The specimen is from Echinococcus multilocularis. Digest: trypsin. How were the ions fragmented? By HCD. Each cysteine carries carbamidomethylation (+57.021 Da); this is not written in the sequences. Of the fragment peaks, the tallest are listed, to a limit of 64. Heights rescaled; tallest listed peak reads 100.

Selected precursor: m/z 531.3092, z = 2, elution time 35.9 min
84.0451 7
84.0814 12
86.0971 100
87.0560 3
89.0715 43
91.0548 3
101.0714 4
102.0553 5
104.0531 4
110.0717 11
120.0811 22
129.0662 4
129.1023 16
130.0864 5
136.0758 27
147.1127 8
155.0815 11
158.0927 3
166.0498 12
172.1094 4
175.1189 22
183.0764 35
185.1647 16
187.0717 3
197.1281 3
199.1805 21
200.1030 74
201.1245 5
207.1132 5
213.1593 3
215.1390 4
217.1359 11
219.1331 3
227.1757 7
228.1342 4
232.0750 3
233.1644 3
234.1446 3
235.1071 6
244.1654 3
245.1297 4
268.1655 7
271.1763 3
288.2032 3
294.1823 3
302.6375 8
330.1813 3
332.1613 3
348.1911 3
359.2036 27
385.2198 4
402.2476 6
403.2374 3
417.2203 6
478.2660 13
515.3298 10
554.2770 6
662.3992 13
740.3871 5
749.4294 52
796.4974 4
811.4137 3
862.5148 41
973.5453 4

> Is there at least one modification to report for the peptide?
No, none.

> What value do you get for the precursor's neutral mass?
The m/z less the proton mass (1.00728), all multiplied by 2, is 1060.604 Da.

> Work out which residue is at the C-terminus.
Arginine, R.

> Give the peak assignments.
175.1189 -> y1 | 288.2032 -> y2 | 402.2476 -> y3 | 515.3298 -> y4 | 662.3992 -> y5 | 749.4294 -> y6 | 862.5148 -> y7 | 200.1030 -> b2 | 158.0927 -> y1-NH3 | 271.1763 -> y2-NH3 | 385.2198 -> y3-NH3 | 973.5453 -> y8-NH3 | 183.0764 -> b2-NH3 | 172.1094 -> a2 | 201.1245 -> internal IS | 207.1132 -> internal SF-CO | 228.1342 -> internal LN | 235.1071 -> internal SF | 330.1813 -> internal ISF-H2O | 348.1911 -> internal ISF | 84.0451 -> Imm-Q-NH3 | 86.0971 -> Imm-L/I | 87.0560 -> Imm-N | 101.0714 -> Imm-Q | 120.0811 -> Imm-F

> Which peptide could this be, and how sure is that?
AQISFLNLR
P(correct): 99%
Alternatives: nothing close

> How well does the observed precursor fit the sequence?
Compared with the calculated m/z (531.3087), the error amounts to +0.9 ppm.